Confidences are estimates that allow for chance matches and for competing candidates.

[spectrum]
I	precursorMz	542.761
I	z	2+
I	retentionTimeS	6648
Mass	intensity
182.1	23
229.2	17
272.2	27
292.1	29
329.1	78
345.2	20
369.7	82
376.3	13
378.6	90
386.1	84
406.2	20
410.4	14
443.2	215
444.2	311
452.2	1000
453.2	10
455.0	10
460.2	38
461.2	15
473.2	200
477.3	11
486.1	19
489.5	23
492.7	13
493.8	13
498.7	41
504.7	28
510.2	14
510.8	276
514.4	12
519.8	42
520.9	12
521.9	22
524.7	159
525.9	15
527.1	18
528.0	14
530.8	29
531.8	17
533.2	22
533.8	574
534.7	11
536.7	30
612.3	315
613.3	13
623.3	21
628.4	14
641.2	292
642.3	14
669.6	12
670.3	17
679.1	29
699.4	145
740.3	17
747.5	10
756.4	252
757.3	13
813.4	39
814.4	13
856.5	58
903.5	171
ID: [TMT6plex]-DVPASGM[Oxidation]Y - 99%
Share of listed intensity explained: 49%; Cleavages seen: 6 of 7; Observed mass: 1083.507 Da; Cleavage: one end was not made by the enzyme; Order taken from the database: P3-A4
Ion assignments:
182.1	y1
329.1	y2
345.2	b1
386.1	y3
444.2	b2
473.2	y4
533.8	prec-H2O++
612.3	b4
613.3	b4 iso1
623.3	y6-H2O
641.2	y6
642.3	y6 iso1
699.4	b5
756.4	b6
757.3	b6 iso1
903.5	b7

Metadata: This sample is of Rattus norvegicus origin. Sample details: strain: Han Wistar (RjHan:WI); time: 12 weeks on diet; diet: CDAA and CSAA animals mixed in one TMT plex. Protease: trypsin. The instrument was Orbitrap Fusion Lumos, and the fragmentation method was CID. MS2 resolution: low (0.5 m/z tolerance).